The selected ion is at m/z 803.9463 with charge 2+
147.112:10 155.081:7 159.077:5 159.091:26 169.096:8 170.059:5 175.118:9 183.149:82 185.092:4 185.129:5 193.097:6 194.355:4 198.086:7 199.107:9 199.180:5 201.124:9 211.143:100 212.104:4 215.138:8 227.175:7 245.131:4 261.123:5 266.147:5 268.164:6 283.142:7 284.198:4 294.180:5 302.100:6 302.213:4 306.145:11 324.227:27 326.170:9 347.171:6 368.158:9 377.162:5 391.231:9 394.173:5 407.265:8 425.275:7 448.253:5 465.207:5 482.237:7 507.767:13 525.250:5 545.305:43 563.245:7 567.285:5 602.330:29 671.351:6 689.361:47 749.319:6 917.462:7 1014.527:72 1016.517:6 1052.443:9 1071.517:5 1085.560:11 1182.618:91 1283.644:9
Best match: PLLTPAPLDSGPGPFK (99%)
Mods: none | Formula: C76H119N17O21 | Monoisotopic mass: 1605.8766 Da | Matched intensity: 76% | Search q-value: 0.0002 | Protein match: Histone-lysine N-methyltransferase 2C (KMT2C, Q8NEZ4) | Location: 2029-2044 | Precursor neutral mass: 1605.878 Da | Order not shown by the fragments: P1-L2, L8-D9
Ions assigned: y1 = 147.11; GP internal = 155.08; PA internal = 169.10; a2 = 183.15; TP internal = 199.11; LL-CO internal = 199.18; b2 = 211.14; GPG internal = 212.10; LT internal = 215.14; LL internal = 227.18; PAP internal = 266.15; y2 = 294.18; b3 = 324.23; PLD internal = 326.17; y3 = 391.23; b4-H2O = 407.27; b4 = 425.28; y4 = 448.25; y10^2+ = 507.77; y5 = 545.31; y6 = 602.33; y7-H2O = 671.35; y7 = 689.36; y9 = 917.46; y10 = 1014.53; y11 = 1085.56; y12 = 1182.62; y13 = 1283.64

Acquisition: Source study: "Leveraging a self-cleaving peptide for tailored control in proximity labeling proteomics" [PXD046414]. The sample under study is from Homo sapiens. The sample: material: cells; extract: streptavidin pull-down of biotinylated proteins. enzyme=trypsin. Mass spectrometer used: Q Exactive HF. The software merged each recognised isotope cluster into one peak at charge 1.